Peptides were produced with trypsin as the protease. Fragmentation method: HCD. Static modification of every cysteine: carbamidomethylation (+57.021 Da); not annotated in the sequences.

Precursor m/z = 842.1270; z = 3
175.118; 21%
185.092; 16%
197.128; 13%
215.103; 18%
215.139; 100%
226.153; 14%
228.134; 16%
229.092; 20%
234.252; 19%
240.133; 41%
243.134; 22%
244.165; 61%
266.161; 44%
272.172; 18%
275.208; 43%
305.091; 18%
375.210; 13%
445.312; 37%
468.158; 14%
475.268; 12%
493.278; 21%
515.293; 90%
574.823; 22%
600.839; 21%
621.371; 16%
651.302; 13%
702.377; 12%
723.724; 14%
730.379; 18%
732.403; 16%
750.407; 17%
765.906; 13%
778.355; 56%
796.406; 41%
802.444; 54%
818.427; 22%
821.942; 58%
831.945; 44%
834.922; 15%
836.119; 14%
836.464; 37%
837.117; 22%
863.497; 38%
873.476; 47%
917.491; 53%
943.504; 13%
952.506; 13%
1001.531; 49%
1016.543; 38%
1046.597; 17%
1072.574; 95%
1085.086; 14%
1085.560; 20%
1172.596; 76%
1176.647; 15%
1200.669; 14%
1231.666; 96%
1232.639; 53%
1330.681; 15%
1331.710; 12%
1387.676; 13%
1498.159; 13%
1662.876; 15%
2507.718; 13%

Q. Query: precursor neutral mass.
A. That works out to 2523.359 Da: (m/z − 1.00728) × 3.

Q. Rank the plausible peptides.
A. ELLHKELPSFVGEKVDEEGLKK, probability 99%

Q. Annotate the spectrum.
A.
215.14 → a2
243.13 → b2
275.21 → y2
445.31 → y4
475.27 → b4-H2O
493.28 → b4
515.29 → b9-H2O^2
621.37 → b5
723.72 → y19^3
732.40 → b6-H2O
750.41 → b6
818.43 → y7
836.12 → parent-H2O^3
836.46 → parent-NH3^3
863.50 → b7
917.49 → y8
943.50 → y17-H2O^2
952.51 → y17^2
1016.54 → y18^2
1085.09 → y19^2
1176.65 → b10-H2O
1231.67 → y11